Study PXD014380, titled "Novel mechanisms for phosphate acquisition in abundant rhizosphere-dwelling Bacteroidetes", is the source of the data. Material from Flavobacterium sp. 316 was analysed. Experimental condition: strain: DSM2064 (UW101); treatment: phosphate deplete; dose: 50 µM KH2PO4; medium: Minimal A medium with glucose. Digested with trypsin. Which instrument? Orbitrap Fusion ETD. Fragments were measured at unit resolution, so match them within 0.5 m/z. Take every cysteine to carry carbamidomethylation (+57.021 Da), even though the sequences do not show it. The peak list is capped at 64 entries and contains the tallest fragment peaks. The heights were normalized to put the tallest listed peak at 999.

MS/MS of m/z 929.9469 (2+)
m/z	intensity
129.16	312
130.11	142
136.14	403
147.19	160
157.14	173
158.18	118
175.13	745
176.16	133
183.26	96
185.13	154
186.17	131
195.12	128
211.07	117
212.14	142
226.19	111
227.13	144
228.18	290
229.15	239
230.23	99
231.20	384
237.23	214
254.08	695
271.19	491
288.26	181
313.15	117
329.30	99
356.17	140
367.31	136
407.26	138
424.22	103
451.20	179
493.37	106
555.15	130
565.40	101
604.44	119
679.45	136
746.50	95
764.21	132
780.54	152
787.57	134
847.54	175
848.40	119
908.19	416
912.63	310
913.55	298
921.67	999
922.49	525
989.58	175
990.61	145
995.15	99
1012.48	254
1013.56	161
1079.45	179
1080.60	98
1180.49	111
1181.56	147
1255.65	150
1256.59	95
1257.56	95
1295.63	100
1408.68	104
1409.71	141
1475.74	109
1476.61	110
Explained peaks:
- y1 +R, 175.13
- y2 +L, 288.26
- y3 +Y, 451.20
- y4 +N, 565.40
- y5 +N, 679.45
- y6 +T, 780.54
- y8 +TM, 1012.48
- y10 +NE, 1255.65
- y12 +GY, 1475.74
- b2 +NR, 271.19
- b5 +LGY, 604.44
- b7 +NE, 847.54
- b9 +TM, 1079.45
- b10 +T, 1180.49
- b12 +NN, 1408.68
- y1-H2O, 157.14
- b2-NH3, 254.08
- b3-NH3, 367.31
- b4-NH3, 424.22
- a3, 356.17
- Imm-Y, 136.14
- b7 iso1, 848.40
- y8 iso1, 1013.56
- b9 iso1, 1080.60
- y10 iso1, 1256.59
- y12 iso1, 1476.61
Best hit: NRLGYNETMTNNYLR
Probability correct: 99%
Other candidates: nothing close
Modified residues: none
Elemental formula: C78H123N25O26S
Calculated mass: 1857.8792 Da
Matched intensity: 42%
Bond coverage: 10 of 14
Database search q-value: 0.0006
Residues whose order the peaks leave open: N1-R2, G4-Y5, N6-E7, T8-M9